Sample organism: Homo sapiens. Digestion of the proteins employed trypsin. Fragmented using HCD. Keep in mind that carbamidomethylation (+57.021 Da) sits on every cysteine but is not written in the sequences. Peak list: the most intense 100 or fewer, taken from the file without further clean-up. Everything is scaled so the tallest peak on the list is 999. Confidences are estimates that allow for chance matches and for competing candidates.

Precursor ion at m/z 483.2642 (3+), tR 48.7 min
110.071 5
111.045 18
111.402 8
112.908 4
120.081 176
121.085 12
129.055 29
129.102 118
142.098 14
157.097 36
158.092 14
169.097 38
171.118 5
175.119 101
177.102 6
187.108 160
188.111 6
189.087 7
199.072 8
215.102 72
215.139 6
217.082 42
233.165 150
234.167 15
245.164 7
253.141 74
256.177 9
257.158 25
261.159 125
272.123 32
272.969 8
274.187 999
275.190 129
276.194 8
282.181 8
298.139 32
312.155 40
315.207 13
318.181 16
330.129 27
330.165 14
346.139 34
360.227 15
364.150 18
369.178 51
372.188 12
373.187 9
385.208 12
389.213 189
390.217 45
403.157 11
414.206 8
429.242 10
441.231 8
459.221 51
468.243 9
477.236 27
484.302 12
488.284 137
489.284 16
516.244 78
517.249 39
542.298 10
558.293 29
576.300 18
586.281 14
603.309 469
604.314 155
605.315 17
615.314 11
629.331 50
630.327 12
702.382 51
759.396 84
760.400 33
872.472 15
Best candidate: FLVSELGVDVDVR
Probability: 99%
Calculated monoisotopic mass: 1446.7718 Da
Mass error: -0.7 ppm
Cleavages seen: 10 of 12
Source protein: Ankyrin repeat domain-containing protein 16 (ANKRD16, Q6P6B7)
Protein positions: 257-269
Peak identities:
  120.081 Imm-F
  121.085 Imm-F iso1
  129.102 GV-28 internal
  157.097 GV internal
  158.092 y(1)-17
  169.097 VS-18 internal
  175.119 y(1)
  187.108 VS internal
  188.111 VS internal iso1
  189.087 SE-28 internal
  199.072 SE-18 internal
  215.102 VD internal
  217.082 SE internal
  233.165 a(2)
  234.167 a(2) iso1
  256.177 y(2)-18
  257.158 y(2)-17
  261.159 b(2)
  272.123 GVD internal
  274.187 y(2)
  275.190 y(2) iso1
  276.194 y(2) iso2
  312.155 SEL-18 internal
  330.129 DVD internal
  330.165 SEL internal
  360.227 b(3)
  372.188 y(3)-17
  385.208 LGVD internal
  389.213 y(3)
  390.217 y(3) iso1
  488.284 y(4)
  489.284 y(4) iso1
  558.293 b(5)-18
  576.300 b(5)
  586.281 y(5)-17
  603.309 y(5)
  604.314 y(5) iso1
  605.315 y(5) iso2
  702.382 y(6)
  759.396 y(7)
  760.400 y(7) iso1
  872.472 y(8)